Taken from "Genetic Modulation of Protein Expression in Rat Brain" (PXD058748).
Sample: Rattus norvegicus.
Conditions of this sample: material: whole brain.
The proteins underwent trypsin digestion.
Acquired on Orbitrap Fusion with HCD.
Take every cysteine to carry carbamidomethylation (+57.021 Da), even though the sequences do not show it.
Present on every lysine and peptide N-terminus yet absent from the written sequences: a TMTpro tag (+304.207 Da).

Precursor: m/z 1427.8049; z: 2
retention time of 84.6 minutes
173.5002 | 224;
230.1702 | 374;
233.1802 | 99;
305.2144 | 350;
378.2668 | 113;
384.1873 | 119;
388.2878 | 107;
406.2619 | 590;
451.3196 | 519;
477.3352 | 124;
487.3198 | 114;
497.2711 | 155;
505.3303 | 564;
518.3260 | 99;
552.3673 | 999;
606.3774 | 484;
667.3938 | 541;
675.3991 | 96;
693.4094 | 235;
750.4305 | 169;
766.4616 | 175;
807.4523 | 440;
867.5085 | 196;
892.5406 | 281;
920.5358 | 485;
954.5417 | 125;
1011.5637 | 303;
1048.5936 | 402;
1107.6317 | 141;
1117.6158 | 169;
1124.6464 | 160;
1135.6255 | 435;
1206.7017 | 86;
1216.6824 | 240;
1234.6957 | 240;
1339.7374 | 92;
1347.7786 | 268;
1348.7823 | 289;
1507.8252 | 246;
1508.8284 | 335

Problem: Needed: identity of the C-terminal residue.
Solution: Lysine [K].

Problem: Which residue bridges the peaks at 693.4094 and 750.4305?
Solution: The match is glycine (G): gap 57.0211, residue mass 57.0215.

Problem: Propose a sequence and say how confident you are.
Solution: TVTSGGIQSVLPASQLGSTVDTK - 0.99

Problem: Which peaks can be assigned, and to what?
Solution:
* 305.21 = whole tag
* 378.27 = a1
* 384.19 = PASQ internal
* 406.26 = b1
* 451.32 = y1
* 477.34 = a2
* 487.32 = b2-H2O
* 497.27 = PASQL internal
* 505.33 = b2
* 552.37 = y2
* 606.38 = b3
* 667.39 = y3
* 675.40 = b4-H2O
* 693.41 = b4
* 750.43 = b5
* 766.46 = y4
* 807.45 = b6
* 867.51 = y5
* 892.54 = a7
* 920.54 = b7
* 954.54 = y6
* 1011.56 = y7
* 1048.59 = b8
* 1107.63 = a9
* 1117.62 = b9-H2O
* 1124.65 = y8
* 1135.63 = b9
* 1206.70 = a10
* 1216.68 = b10-H2O
* 1234.70 = b10
* 1339.74 = y10
* 1347.78 = b11
* 1348.78 = b11 iso1
* 1507.83 = y12
* 1508.83 = y12 iso1